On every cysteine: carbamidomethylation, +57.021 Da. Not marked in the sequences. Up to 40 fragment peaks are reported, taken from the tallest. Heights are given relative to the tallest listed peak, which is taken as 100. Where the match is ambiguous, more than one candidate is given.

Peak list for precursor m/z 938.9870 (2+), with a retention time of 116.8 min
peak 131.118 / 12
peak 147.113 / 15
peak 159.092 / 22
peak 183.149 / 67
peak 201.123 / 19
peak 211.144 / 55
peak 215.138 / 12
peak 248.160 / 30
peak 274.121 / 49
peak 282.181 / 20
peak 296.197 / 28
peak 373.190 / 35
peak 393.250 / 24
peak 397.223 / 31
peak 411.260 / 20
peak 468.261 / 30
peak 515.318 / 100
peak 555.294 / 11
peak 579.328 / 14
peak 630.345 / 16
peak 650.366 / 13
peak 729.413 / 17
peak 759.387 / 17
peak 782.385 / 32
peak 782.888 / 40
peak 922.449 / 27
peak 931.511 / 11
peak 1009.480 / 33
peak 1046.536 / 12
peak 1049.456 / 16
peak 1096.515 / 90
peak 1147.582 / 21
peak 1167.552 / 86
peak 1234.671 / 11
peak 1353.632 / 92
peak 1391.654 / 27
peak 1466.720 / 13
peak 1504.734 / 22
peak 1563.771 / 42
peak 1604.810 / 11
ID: LSLPIWASSYEDPAVTK (0.99)
Intensity explained: 76%
Bond coverage: 13 of 16
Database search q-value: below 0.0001
Peak assignments: 147.113 = y1; 248.160 = y2; 515.318 = y5; 630.345 = y6; 759.387 = y7; 922.449 = y8; 1009.480 = y9; 1096.515 = y10; 1167.552 = y11; 1353.632 = y12; 1466.720 = y13; 1563.771 = y14; 782.385 = y14++; 201.123 = b2; 411.260 = b4; 296.197 = b3-H2O; 393.250 = b4-H2O; 183.149 = int LP-CO; 211.144 = int LP; 397.223 = int PIW; 468.261 = int PIWA; 555.294 = int PIWAS; 159.092 = Imm-W; 782.888 = y14++ iso1
Apparently also in the isolation window: LCVLDETDSGLDIDALK, 2+, precursor 938.96. Ions: 274.121 = b2; 373.190 = b3; 931.511 = y9; 1046.536 = y10; 1147.582 = y11; 1391.654 = y13; 1504.734 = y14

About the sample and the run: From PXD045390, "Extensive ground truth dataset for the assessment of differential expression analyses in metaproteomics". The digesting enzyme was trypsin. Fragment spectra were generated by HCD and measured on Orbitrap Exploris 480.